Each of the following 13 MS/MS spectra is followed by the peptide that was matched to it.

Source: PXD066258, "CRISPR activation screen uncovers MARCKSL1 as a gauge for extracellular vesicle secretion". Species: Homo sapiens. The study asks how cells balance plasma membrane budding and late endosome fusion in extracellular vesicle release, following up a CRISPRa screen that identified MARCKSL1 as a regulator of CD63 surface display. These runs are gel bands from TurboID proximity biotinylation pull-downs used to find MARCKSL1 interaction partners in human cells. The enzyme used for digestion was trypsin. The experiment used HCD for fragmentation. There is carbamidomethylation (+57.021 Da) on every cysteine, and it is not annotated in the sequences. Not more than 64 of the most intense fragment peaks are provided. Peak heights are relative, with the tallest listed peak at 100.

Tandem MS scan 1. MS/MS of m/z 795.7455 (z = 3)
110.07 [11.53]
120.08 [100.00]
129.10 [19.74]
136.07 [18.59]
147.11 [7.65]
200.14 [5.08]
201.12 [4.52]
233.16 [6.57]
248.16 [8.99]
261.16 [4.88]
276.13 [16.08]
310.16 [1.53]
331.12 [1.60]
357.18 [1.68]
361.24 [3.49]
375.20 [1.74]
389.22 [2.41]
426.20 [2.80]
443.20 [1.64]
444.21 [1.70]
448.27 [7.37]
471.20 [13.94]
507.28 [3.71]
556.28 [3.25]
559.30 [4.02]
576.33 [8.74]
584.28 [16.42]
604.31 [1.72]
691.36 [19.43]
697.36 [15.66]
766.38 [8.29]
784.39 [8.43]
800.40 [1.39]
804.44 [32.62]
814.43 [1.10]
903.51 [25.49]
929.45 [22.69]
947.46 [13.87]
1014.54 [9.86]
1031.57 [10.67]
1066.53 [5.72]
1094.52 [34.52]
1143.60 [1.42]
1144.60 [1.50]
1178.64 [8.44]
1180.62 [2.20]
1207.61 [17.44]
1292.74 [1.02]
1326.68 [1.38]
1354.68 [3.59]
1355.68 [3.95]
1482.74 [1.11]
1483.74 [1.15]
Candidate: DAFHIISYFLFQVLDQSLTK (almost certain, 99%)
Mods: none
Formula: C114H169N25O31
Calculated monoisotopic mass: 2384.2416 Da
Precursor mass error: -11.3 ppm
Backbone bonds with an ion: 16 of 19
Protein's organism: Homo sapiens
Residues whose order the peaks leave open: D1-H4
Labelled peaks: 110.07 (imm. H); 120.08 (imm. F); 129.10 (y(1)-H2O); 136.07 (imm. Y); 147.11 (y(1)); 201.12 (internal IS); 233.16 (internal FL-CO); 248.16 (y(2)); 261.16 (internal FL); 276.13 (internal FQ); 331.12 (internal DQS); 357.18 (internal LDQ); 361.24 (y(3)); 375.20 (internal FQV); 389.22 (internal LFQ); 443.20 (a(4)); 444.21 (internal LDQS); 448.27 (y(4)); 471.20 (b(4)); 507.28 (y(9)-H2O^2+); 556.28 (a(5)); 559.30 (y(5)-NH3); 576.33 (y(5)); 584.28 (b(5)); 604.31 (b(10)^2+); 691.36 (y(6)); 697.36 (b(6)); 766.38 (b(7)-H2O); 784.39 (b(7)); 804.44 (y(7)); 903.51 (y(8)); 929.45 (b(8)-H2O); 947.46 (b(8)); 1014.54 (y(9)-NH3); 1031.57 (y(9)); 1066.53 (a(9)); 1094.52 (b(9)); 1178.64 (y(10)); 1207.61 (b(10)); 1326.68 (a(11)); 1354.68 (b(11)); 1355.68 (b(11) M+1); 1482.74 (b(12)); 1483.74 (b(12) M+1)

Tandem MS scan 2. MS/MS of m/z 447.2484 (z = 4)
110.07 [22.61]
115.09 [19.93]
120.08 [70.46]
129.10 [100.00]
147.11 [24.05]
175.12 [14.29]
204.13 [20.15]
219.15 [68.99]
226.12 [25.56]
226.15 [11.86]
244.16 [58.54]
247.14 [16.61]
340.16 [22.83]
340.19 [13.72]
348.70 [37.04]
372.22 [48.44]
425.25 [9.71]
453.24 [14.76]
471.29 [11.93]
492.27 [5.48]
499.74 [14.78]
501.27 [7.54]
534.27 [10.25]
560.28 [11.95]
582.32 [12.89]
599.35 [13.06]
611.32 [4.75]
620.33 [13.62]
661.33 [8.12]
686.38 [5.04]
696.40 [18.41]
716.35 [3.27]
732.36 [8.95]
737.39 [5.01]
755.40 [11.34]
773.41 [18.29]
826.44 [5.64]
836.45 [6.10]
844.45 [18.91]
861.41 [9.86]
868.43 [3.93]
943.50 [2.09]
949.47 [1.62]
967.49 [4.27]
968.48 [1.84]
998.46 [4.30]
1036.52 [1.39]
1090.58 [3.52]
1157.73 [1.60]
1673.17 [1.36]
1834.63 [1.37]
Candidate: FVKKPASSSSAPQNIPK (highly likely, 90%)
Mods: none
Formula: C80H132N22O24
Calculated monoisotopic mass: 1784.9785 Da
Precursor mass error: -7.8 ppm
Backbone bonds with an ion: 6 of 16
Protein's organism: Homo sapiens
Residues whose order the peaks leave open: F1-V2, K3-A11, N14-I15
Labelled peaks: 120.08 (imm. F); 129.10 (y(1)-H2O); 147.11 (y(1)); 219.15 (a(2)); 226.12 (internal PQ); 226.15 (y(2)-H2O); 244.16 (y(2)); 247.14 (b(2)); 340.16 (internal PQN); 340.19 (y(6)-NH3^2+); 348.70 (y(6)^2+); 453.24 (internal PQNI); 471.29 (y(4)); 501.27 (b(10)-H2O^2+); 582.32 (y(5)-NH3); 599.35 (y(5)); 696.40 (y(6)); 836.45 (y(8)-H2O); 1090.58 (b(11))

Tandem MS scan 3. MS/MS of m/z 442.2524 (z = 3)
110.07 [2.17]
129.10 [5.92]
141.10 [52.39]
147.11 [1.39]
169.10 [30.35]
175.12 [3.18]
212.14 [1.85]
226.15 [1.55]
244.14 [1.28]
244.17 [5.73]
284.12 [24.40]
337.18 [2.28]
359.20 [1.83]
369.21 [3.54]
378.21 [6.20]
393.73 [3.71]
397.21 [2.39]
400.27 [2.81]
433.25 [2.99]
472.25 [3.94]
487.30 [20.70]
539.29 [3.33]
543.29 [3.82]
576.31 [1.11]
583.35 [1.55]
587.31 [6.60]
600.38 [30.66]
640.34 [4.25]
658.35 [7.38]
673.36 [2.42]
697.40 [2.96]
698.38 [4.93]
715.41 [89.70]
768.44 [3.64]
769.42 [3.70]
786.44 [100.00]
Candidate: GRVPELPEKGSR (highly likely, 90%)
Mods: none
Formula: C56H97N19O18
Calculated monoisotopic mass: 1323.7259 Da
Precursor mass error: +7.1 ppm
Backbone bonds with an ion: 4 of 11
Protein's organism: Homo sapiens
Residues whose order the peaks leave open: G1-E5, E8-S11
Labelled peaks: 175.12 (y(1)); 244.14 (y(2)-H2O); 337.18 (y(6)^2+); 393.73 (y(7)^2+); 539.29 (b(5)); 576.31 (y(5)); 673.36 (y(6)); 768.44 (y(7)-H2O); 769.42 (y(7)-NH3); 786.44 (y(7))

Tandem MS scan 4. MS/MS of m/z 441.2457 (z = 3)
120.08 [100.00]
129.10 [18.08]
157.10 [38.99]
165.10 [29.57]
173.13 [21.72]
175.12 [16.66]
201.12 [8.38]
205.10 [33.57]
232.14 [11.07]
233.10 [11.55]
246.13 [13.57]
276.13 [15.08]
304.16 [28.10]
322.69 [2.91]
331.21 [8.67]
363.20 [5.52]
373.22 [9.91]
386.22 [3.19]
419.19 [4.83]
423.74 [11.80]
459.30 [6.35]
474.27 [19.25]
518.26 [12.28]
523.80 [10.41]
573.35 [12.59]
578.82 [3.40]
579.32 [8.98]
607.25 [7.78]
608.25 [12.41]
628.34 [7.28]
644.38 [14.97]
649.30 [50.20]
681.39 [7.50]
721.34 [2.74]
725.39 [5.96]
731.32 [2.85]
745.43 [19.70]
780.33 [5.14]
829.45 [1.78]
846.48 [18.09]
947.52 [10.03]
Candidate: FQVTTTANKVGR (almost certain, 99%)
Mods: none
Formula: C57H96N18O18
Calculated monoisotopic mass: 1320.7150 Da
Precursor mass error: +0.2 ppm
Backbone bonds with an ion: 10 of 11
Protein's organism: Homo sapiens
Residues whose order the peaks leave open: F1-Q2
Labelled peaks: 120.08 (imm. F); 129.10 (internal VG-CO); 157.10 (internal VG); 173.13 (internal VT-CO); 175.12 (y(1)); 201.12 (internal VT); 232.14 (y(2)); 276.13 (b(2)); 322.69 (y(6)^2+); 331.21 (y(3)); 373.22 (y(7)^2+); 423.74 (y(8)^2+); 459.30 (y(4)); 474.27 (y(9)^2+); 523.80 (y(10)^2+); 573.35 (y(5)); 578.82 (y(11)-H2O^2+); 579.32 (y(11)-NH3^2+); 644.38 (y(6)); 745.43 (y(7)); 829.45 (y(8)-NH3); 846.48 (y(8)); 947.52 (y(9))

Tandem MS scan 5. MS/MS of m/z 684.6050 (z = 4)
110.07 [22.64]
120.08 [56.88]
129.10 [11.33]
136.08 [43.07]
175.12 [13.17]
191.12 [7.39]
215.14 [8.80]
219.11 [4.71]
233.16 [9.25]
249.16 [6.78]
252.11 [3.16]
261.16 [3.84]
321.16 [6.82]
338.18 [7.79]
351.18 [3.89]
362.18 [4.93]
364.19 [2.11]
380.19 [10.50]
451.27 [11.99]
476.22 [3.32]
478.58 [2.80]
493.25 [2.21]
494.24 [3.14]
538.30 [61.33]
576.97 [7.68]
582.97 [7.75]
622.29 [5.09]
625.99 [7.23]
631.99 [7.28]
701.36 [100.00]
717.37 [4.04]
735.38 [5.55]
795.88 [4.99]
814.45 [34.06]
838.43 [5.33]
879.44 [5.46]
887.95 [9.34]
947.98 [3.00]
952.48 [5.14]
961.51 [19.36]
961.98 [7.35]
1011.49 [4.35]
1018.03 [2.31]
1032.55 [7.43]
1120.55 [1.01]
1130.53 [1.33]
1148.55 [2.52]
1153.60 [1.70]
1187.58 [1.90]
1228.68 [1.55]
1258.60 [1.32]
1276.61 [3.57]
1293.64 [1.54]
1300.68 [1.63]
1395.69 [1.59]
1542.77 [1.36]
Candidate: ELHNQLFEHQKEGIAFLYSLYR (almost certain, 99%)
Mods: none
Formula: C127H187N33O35
Calculated monoisotopic mass: 2734.3867 Da
Precursor mass error: +1.5 ppm
Backbone bonds with an ion: 16 of 21
Protein's organism: Homo sapiens
Residues whose order the peaks leave open: E1-H3, F7-E8, K11-G13
Labelled peaks: 110.07 (imm. H); 120.08 (imm. F); 136.08 (imm. Y); 175.12 (y(1)); 191.12 (internal AF-CO); 215.14 (a(2)); 219.11 (internal AF); 233.16 (internal LF-CO); 252.11 (internal HN); 261.16 (internal LF); 321.16 (y(2)-NH3); 338.18 (y(2)); 351.18 (y(5)^2+); 362.18 (b(3)-H2O); 364.19 (internal LYS); 380.19 (b(3)); 451.27 (y(3)); 476.22 (b(4)-H2O); 493.25 (internal LHNQ); 494.24 (b(4)); 538.30 (y(4)); 622.29 (b(5)); 701.36 (y(5)); 717.37 (b(6)-H2O); 735.38 (b(6)); 795.88 (b(13)^2+); 814.45 (y(6)); 879.44 (b(15)-NH3^2+); 887.95 (b(15)^2+); 952.48 (b(16)-H2O^2+); 961.51 (y(7)); 1011.49 (b(8)); 1018.03 (b(17)^2+); 1032.55 (y(8)); 1120.55 (a(9)); 1130.53 (b(9)-H2O); 1148.55 (b(9)); 1258.60 (b(10)-H2O); 1276.61 (b(10))

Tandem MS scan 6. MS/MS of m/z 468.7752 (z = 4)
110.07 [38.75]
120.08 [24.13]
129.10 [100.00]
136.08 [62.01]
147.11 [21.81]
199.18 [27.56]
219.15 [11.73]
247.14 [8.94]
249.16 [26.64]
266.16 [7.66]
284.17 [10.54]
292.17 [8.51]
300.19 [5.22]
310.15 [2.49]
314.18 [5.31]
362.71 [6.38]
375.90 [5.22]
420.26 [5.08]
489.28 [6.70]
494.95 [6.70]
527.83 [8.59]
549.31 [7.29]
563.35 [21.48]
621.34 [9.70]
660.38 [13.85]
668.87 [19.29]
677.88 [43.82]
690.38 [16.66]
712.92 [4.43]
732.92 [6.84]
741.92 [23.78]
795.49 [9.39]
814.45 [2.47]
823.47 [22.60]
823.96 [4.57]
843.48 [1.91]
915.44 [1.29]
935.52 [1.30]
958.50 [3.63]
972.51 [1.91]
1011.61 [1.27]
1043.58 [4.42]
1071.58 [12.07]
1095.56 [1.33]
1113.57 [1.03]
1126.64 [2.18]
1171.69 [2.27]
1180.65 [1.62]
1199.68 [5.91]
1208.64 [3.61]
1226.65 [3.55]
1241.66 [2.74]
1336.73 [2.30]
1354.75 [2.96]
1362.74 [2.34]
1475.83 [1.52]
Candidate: ILYKLDDLVRPYVHK (almost certain, 99%)
Mods: none
Formula: C89H142N22O22
Calculated monoisotopic mass: 1871.0669 Da
Precursor mass error: +2.6 ppm
Backbone bonds with an ion: 8 of 14
Protein's organism: Homo sapiens
Residues whose order the peaks leave open: L8-V13
Labelled peaks: 110.07 (imm. H); 129.10 (y(1)-H2O); 136.08 (imm. Y); 147.11 (y(1)); 199.18 (a(2)); 266.16 (y(2)-H2O); 284.17 (y(2)); 292.17 (internal YK); 494.95 (y(12)^3+); 549.31 (y(13)^3+); 621.34 (y(10)^2+); 668.87 (y(11)-H2O^2+); 677.88 (y(11)^2+); 732.92 (y(12)-H2O^2+); 741.92 (y(12)^2+); 814.45 (y(13)-H2O^2+); 1011.61 (y(8)); 1126.64 (y(9)); 1241.66 (y(10)); 1336.73 (y(11)-H2O); 1354.75 (y(11))

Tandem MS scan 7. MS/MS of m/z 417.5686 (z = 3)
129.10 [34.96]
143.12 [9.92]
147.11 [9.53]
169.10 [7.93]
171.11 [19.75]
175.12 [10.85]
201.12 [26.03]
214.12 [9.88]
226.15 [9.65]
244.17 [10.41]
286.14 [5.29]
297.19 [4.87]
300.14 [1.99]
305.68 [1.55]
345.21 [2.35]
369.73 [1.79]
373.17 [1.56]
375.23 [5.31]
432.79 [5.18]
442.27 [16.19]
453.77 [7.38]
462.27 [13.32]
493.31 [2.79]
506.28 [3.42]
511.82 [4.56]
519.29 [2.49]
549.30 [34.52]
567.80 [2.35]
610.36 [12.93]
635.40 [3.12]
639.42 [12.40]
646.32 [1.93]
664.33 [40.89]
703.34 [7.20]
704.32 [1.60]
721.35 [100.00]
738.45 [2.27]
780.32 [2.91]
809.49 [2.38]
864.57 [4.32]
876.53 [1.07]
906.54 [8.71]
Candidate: VNMPAKPAPPTK (highly likely, 95%)
Mods: none
Formula: C56H95N15O15S
Calculated monoisotopic mass: 1249.6853 Da
Precursor mass error: -1.0 ppm
Backbone bonds with an ion: 8 of 11
Protein's organism: Homo sapiens
Residues whose order the peaks leave open: V1-N2, P7-A8, P10-T11
Labelled peaks: 129.10 (y(1)-H2O); 147.11 (y(1)); 214.12 (b(2)); 305.68 (y(6)^2+); 345.21 (y(3)); 369.73 (y(7)^2+); 442.27 (y(4)); 453.77 (y(9)^2+); 519.29 (y(10)^2+); 567.80 (y(11)-NH3^2+); 610.36 (y(6)); 738.45 (y(7)); 809.49 (y(8)); 906.54 (y(9))

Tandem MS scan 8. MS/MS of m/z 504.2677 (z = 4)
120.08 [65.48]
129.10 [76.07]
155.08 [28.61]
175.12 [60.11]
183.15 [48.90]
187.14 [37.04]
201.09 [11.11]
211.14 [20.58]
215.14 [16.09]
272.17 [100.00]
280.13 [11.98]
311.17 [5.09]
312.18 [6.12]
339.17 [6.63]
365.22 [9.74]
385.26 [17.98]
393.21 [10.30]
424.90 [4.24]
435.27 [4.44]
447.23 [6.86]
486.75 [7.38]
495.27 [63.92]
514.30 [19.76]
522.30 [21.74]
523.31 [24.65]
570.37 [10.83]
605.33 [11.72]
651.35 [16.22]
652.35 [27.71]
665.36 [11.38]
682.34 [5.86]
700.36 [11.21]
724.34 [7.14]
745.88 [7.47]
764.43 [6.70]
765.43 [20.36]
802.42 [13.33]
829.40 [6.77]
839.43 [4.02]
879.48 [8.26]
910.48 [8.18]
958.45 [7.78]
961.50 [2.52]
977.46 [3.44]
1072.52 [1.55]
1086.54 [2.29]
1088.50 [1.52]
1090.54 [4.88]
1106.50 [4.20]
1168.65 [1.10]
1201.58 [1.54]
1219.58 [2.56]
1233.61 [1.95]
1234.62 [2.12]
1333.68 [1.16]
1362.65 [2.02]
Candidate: EAPILKEFKEEGEEIPR (almost certain, 99%)
Mods: none
Formula: C90H144N22O30
Calculated monoisotopic mass: 2013.0419 Da
Precursor mass error: -0.1 ppm
Backbone bonds with an ion: 13 of 16
Protein's organism: Homo sapiens
Residues whose order the peaks leave open: E1-A2, P3-I4, G12-E13
Labelled peaks: 120.08 (imm. F); 175.12 (y(1)); 183.15 (internal PI-CO); 201.09 (b(2)); 211.14 (internal PI); 272.17 (y(2)); 280.13 (b(3)-H2O); 385.26 (y(3)); 393.21 (b(4)-H2O); 514.30 (y(4)); 605.33 (y(15)^3+); 700.36 (y(6)); 745.88 (y(12)^2+); 802.42 (y(13)^2+); 829.40 (y(7)); 958.45 (y(8)); 1086.54 (y(9)); 1233.61 (y(10)); 1234.62 (y(10) M+1); 1362.65 (y(11))

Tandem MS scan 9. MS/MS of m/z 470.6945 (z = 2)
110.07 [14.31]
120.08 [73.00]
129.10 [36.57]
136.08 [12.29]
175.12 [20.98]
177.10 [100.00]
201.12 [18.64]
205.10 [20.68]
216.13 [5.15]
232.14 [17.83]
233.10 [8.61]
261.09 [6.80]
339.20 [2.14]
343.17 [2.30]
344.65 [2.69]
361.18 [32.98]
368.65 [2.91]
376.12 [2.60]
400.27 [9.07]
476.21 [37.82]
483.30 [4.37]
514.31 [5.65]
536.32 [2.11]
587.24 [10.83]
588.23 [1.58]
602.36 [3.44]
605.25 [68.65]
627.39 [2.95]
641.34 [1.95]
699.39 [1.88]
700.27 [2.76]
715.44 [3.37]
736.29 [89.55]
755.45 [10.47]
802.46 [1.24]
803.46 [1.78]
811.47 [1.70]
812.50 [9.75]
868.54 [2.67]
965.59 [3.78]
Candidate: GFMEDEGR (almost certain, 99%)
Mods: none
Formula: C38H57N11O15S
Calculated monoisotopic mass: 939.3756 Da
Precursor mass error: -1.3 ppm
Backbone bonds with an ion: 6 of 7
Protein's organism: Homo sapiens
Residues whose order the peaks leave open: G1-F2
Labelled peaks: 120.08 (imm. F); 175.12 (y(1)); 177.10 (a(2)); 205.10 (b(2)); 232.14 (y(2)); 233.10 (internal ME-CO); 261.09 (internal ME); 343.17 (y(3)-H2O); 361.18 (y(3)); 368.65 (y(6)^2+); 376.12 (internal MED); 476.21 (y(4)); 587.24 (y(5)-H2O); 588.23 (y(5)-NH3); 605.25 (y(5)); 736.29 (y(6))

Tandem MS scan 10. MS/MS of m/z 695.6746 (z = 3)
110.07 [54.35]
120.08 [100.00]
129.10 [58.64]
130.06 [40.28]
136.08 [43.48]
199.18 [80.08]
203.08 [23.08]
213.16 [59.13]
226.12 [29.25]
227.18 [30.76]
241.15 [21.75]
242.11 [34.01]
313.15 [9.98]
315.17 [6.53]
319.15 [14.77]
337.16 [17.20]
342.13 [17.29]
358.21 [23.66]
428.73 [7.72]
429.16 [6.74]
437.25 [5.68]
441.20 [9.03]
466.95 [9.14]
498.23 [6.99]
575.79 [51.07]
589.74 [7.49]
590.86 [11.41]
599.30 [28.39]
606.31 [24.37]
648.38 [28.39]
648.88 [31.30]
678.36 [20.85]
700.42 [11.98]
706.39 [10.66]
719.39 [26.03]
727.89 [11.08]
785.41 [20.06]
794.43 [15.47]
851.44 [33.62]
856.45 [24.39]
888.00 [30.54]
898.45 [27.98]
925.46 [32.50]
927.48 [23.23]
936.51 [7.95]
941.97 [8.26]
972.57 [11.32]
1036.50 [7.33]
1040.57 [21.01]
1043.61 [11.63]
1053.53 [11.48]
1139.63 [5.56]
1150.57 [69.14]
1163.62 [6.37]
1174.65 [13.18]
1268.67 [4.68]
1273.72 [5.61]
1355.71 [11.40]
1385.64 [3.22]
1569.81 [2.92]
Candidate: MASPEDVSEVLAHIGTCLR (almost certain, 99%)
Mods: only the fixed ones
Formula: C87H145N25O30S2
Calculated monoisotopic mass: 2084.0031 Da
Precursor mass error: -0.5 ppm
Backbone bonds with an ion: 12 of 18
Protein's organism: Homo sapiens
Residues whose order the peaks leave open: M1-A2, P4-E5, G15-R19
Labelled peaks: 110.07 (imm. H); 203.08 (b(2)); 342.13 (internal PED); 428.73 (y(7)^2+); 429.16 (internal SPED); 441.20 (internal PEDV); 599.30 (y(16)^3+); 606.31 (y(5)); 678.36 (y(12)^2+); 719.39 (y(6)); 727.89 (y(13)^2+); 785.41 (y(14)^2+); 856.45 (y(7)); 898.45 (y(16)^2+); 927.48 (y(8)); 941.97 (y(17)^2+); 1040.57 (y(9)); 1139.63 (y(10)); 1268.67 (y(11)); 1355.71 (y(12)); 1569.81 (y(14))

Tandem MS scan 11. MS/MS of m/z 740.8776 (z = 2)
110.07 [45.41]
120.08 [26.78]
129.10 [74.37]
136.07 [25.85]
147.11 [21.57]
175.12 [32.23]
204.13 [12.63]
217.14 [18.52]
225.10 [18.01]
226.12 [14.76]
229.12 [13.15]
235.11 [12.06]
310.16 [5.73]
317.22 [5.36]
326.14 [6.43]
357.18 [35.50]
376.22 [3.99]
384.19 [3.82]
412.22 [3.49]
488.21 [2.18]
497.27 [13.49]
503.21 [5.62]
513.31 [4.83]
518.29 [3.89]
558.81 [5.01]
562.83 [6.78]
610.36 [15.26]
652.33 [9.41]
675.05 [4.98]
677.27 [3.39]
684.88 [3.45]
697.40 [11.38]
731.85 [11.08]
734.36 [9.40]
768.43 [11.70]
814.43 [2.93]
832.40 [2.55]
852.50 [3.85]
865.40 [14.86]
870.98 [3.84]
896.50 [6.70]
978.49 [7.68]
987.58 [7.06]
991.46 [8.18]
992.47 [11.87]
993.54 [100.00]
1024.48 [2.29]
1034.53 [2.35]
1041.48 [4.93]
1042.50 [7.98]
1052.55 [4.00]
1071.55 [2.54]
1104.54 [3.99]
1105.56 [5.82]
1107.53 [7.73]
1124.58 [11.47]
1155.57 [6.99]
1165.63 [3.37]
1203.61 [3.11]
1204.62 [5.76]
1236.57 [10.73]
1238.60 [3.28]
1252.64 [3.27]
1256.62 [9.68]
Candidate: VEQMPQASPGLAPR (almost certain, 99%)
Mods: none
Formula: C63H105N19O20S
Calculated monoisotopic mass: 1479.7504 Da
Precursor mass error: -6.6 ppm
Backbone bonds with an ion: 9 of 13
Protein's organism: Homo sapiens
Residues whose order the peaks leave open: V1-E2, G10-P13
Labelled peaks: 175.12 (y(1)); 229.12 (b(2)); 357.18 (b(3)); 384.19 (internal PQAS); 488.21 (b(4)); 497.27 (y(10)^2+); 513.31 (y(5)); 610.36 (y(6)); 697.40 (y(7)); 768.43 (y(8)); 896.50 (y(9)); 993.54 (y(10)); 1124.58 (y(11)); 1252.64 (y(12))

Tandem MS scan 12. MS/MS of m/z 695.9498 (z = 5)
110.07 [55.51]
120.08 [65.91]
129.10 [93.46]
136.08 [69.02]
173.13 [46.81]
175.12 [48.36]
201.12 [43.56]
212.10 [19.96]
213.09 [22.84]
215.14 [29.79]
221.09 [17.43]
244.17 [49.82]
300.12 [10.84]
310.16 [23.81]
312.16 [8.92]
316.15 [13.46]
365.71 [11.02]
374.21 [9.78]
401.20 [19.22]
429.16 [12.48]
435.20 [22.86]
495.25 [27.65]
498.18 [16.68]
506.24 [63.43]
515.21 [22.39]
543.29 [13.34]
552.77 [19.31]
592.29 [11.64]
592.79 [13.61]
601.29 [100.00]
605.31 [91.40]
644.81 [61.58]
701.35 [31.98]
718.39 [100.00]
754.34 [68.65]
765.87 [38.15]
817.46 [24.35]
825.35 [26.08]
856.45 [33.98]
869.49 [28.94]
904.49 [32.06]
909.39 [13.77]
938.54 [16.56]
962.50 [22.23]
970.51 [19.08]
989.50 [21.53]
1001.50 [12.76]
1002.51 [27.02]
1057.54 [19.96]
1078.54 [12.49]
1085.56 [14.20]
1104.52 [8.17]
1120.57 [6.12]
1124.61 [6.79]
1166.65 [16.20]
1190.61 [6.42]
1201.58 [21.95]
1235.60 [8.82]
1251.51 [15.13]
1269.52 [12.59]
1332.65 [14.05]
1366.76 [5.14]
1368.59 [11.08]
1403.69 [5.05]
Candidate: ADGSGYGSTLPPEKLPYLVELSPDGSDSRDKPK (highly likely, 90%)
Mods: none
Formula: C152H239N39O54
Calculated monoisotopic mass: 3474.7155 Da
Precursor mass error: -0.8 ppm
Backbone bonds with an ion: 9 of 32
Residues whose order the peaks leave open: A1-L10, P11-V19, G25-D27, S28-K31, P32-K33
Labelled peaks: 129.10 (y(1)-H2O); 136.08 (imm. Y); 244.17 (y(2)); 300.12 (internal SPD); 365.71 (y(6)^2+); 374.21 (internal LPY); 401.20 (y(11)^3+); 495.25 (y(9)^2+); 552.77 (y(10)^2+); 592.29 (y(11)-H2O^2+); 592.79 (y(11)-NH3^2+); 601.29 (y(11)^2+); 644.81 (y(12)^2+); 701.35 (y(13)^2+); 765.87 (y(14)^2+); 856.45 (y(23)^3+); 909.39 (b(10)); 989.50 (y(9)); 1085.56 (b(21)-H2O^2+); 1104.52 (y(10)); 1201.58 (y(11)); 1235.60 (b(24)-NH3^2+)

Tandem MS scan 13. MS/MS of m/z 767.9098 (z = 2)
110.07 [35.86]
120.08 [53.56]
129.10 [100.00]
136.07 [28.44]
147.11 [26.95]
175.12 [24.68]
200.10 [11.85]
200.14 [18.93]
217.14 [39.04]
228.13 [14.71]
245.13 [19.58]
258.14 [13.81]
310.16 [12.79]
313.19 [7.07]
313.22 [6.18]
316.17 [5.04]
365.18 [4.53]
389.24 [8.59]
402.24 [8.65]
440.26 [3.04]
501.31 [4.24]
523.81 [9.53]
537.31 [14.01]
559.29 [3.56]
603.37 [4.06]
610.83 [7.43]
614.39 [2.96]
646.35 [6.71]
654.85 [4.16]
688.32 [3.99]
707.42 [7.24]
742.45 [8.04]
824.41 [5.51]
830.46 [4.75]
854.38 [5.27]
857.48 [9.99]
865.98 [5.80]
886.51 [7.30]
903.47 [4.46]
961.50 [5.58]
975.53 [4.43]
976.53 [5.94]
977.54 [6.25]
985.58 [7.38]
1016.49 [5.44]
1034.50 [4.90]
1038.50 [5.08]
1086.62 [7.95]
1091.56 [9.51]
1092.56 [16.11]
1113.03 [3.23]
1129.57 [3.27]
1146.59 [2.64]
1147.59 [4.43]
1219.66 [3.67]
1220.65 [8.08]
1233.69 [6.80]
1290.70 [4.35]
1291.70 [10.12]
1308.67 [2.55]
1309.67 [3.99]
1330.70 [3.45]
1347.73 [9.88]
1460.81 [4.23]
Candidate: MLAKDELMTILEK (almost certain, 99%)
Mods: none
Formula: C67H119N15O21S2
Calculated monoisotopic mass: 1533.8146 Da
Precursor mass error: -6.2 ppm
Backbone bonds with an ion: 8 of 12
Protein's organism: Homo sapiens
Residues whose order the peaks leave open: M1-L2, L7-M8, T9-I10, L11-E12
Labelled peaks: 129.10 (y(1)-H2O); 147.11 (y(1)); 217.14 (a(2)); 245.13 (b(2)); 258.14 (y(2)-H2O); 313.22 (internal LAK); 316.17 (b(3)); 389.24 (y(3)); 559.29 (b(5)); 603.37 (y(5)); 688.32 (b(6)); 830.46 (y(7)-NH3); 976.53 (y(8)); 977.54 (y(8) M+1); 1091.56 (y(9)); 1146.59 (b(10)); 1219.66 (y(10)); 1290.70 (y(11))